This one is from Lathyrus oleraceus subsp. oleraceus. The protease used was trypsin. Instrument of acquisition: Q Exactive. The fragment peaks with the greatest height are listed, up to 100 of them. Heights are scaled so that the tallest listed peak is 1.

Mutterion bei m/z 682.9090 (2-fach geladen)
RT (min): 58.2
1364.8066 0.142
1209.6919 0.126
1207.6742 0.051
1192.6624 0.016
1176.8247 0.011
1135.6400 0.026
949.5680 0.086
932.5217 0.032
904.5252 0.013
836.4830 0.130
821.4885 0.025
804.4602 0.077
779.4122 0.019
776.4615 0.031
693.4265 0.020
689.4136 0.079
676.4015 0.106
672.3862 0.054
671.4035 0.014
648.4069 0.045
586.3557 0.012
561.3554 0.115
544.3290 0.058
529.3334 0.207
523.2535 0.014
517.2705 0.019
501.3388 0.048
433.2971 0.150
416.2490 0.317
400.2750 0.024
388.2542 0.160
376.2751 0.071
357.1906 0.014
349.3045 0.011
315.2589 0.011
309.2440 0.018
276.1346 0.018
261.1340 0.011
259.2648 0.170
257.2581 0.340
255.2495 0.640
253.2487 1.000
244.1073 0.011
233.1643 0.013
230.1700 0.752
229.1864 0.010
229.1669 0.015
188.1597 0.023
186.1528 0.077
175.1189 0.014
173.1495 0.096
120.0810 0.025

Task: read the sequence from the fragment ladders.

The precursor at m/z 682.9090 with charge 2+ has a neutral mass of 1363.803 Da.

y ions: C-terminus first, starting mass water plus a proton (19.018):
y1 376.2751: +357.2573 = K(+229.16)
y2 433.2971: +57.0220 = G
y3 561.3554: +128.0583 = Q
y4 689.4136: +128.0582 = Q
y5 836.4830: +147.0694 = F
y6 949.5680: +113.0850 = L/I
The whole peptide (MH+) lies 415.24 above the last y ion, matching W with the terminal +229.16

b series from the N-terminal end, starting value H+ (1.007):
b1 416.2490: +415.2417 = W with the terminal +229.16
b2 529.3334: +113.0844 = L/I
b3 676.4015: +147.0681 = F
b4 804.4602: +128.0587 = Q
b5 932.5217: +128.0615 = Q
MH+ minus water minus the last b ion: 414.28 = a gap (could be G + K(+229.16), in either order)

[TMT6plex]-WLFQQGK[TMT6plex] is the matched peptide, and its calculated mass is 1363.802 Da. The mass differences alone cannot distinguish L from I.

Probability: 0.99
Ions assigned: 120.0810: immonium F, 230.1700: cleaved tag, 376.2751: y1, 388.2542: a1, 416.2490: b1, 433.2971: y2, 501.3388: a2, 529.3334: b2, 544.3290: y3-17, 561.3554: y3, 648.4069: a3, 671.4035: y4-18, 672.3862: y4-17, 676.4015: b3, 689.4136: y4, 776.4615: a4, 804.4602: b4, 836.4830: y5, 904.5252: a5, 932.5217: b5, 949.5680: y6, 1364.8066: precursor